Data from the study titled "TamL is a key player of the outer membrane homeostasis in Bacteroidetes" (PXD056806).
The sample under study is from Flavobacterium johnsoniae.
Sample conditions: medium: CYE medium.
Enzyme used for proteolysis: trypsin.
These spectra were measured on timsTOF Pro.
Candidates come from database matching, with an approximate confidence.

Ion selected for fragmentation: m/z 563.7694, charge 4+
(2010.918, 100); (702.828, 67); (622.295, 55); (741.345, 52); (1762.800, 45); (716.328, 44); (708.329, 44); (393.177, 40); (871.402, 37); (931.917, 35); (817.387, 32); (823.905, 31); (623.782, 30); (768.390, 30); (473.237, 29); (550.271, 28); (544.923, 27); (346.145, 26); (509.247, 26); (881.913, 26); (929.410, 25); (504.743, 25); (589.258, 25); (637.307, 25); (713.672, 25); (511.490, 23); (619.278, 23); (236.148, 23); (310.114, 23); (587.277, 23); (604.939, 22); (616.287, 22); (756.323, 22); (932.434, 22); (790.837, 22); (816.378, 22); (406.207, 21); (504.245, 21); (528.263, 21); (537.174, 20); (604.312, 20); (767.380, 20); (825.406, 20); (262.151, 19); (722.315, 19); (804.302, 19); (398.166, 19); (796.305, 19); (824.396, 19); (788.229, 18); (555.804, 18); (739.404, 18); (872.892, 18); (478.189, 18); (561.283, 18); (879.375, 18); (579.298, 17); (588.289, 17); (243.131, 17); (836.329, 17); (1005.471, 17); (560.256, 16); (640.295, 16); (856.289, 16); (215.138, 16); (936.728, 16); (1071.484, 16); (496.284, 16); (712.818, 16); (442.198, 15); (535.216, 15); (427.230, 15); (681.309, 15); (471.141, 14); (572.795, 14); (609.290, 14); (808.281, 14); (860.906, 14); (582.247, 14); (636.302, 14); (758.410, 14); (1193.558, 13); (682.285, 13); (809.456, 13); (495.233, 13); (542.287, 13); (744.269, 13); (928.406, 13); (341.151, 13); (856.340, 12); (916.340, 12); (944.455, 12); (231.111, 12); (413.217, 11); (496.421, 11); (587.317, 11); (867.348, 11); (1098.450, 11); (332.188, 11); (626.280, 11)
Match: LEFTDNKPNADKYENYYK (99%)
Bonds covered: 11 of 17; Organism: Flavobacterium johnsoniae
Fragment ions: a_2 215.138, b_2 243.131, PNAD internal 398.166, y_3 473.237, y_7-H2O++ 495.233, y_7++ 504.245, y_7++ 13C 504.743, y_4 587.277, y_11++ 702.828, y_17+++ 713.672, y_5 716.328, y_13++ 823.905, b_14-H2O++ 824.396, y_14-NH3++ 872.892, y_6 879.375, b_15-NH3++ 881.913, y_15++ 931.917, y_16++ 1005.471, y_9 1193.558, b_15-NH3 1762.800